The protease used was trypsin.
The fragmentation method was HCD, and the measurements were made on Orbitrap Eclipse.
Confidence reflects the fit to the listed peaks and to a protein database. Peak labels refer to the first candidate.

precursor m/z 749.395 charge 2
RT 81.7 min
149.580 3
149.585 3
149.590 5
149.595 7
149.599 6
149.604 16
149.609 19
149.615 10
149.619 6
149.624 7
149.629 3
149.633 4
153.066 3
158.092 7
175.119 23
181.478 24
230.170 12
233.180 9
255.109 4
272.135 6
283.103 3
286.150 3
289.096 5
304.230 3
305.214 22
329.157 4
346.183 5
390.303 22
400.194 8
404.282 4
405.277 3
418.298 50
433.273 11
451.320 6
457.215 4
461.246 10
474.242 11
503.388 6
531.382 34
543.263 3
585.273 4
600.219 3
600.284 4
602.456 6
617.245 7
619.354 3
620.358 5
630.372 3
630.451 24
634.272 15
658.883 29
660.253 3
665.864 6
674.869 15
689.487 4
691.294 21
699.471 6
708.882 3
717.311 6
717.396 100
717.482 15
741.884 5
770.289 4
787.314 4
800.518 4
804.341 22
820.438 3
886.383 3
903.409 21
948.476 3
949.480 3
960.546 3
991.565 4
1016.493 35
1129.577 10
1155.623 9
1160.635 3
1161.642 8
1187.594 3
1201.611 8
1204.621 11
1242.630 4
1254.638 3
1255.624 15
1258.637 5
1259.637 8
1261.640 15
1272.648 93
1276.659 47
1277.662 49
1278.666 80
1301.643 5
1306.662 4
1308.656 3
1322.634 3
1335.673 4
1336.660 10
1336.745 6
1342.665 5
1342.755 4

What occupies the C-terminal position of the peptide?
Arginine [R].

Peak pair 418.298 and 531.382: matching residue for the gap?
A difference of 113.084 is observed; it matches leucine or isoleucine (L/I), residue mass 113.084.

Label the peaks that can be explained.
175.119 [y1], 346.183 [y3], 474.242 [y4], 634.272 [y5], 418.298 [b1], 531.382 [b2], 630.451 [b3], 717.482 [b4], 158.092 [y1-NH3], 272.135 [y2-NH3], 329.157 [y3-NH3], 457.215 [y4-NH3], 617.245 [y5-NH3], 717.311 [y6-CH4SO], 804.341 [y7-CH4SO], 903.409 [y8-CH4SO], 1016.493 [y9-CH4SO], 699.471 [b4-H2O], 800.518 [b5-CH4SO], 960.546 [b6-CH4SO], 390.303 [a1], 503.388 [a2], 602.456 [a3], 689.487 [a4], 717.396 [p-CH4SO²⁺], 305.214 [whole tag]

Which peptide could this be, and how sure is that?
* [TMTpro]-LLVSM[Oxidation]C[Carbamidomethyl]QGNR (0.99)

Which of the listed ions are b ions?
b1, b2, b3 and b4.

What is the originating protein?
Annexin A7 (ANXA7, P20073, Homo sapiens), residues 322 to 331 (other genes whose proteins hold it: 1).

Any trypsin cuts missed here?
No missed sites.